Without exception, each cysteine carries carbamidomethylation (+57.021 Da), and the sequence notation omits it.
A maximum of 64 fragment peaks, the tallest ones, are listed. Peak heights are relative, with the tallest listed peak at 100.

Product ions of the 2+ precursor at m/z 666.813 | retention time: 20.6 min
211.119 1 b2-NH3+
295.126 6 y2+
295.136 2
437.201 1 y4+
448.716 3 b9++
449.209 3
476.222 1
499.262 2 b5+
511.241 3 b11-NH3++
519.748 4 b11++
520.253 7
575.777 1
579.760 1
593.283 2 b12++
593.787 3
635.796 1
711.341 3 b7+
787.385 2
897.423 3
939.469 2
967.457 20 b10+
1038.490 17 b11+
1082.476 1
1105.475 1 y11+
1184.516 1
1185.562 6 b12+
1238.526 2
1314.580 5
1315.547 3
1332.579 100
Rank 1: ARPSSPDGQAAFE [0.99]
Mods: none | Calculated mass: 1331.6106 Da | Bonds covered: 7 of 12 | Protein match: Cobaltochelatase subunit CobT (CCNA_00708, A0A0H3C7M1) | Location: 84-96 | Peptide ends: one end was not made by the enzyme

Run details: The sample was taken from Caulobacter vibrioides NA1000. Experimental condition: strain: NA1000; medium: PYE. The enzyme used for digestion was trypsin. The spectra were recorded on timsTOF Pro.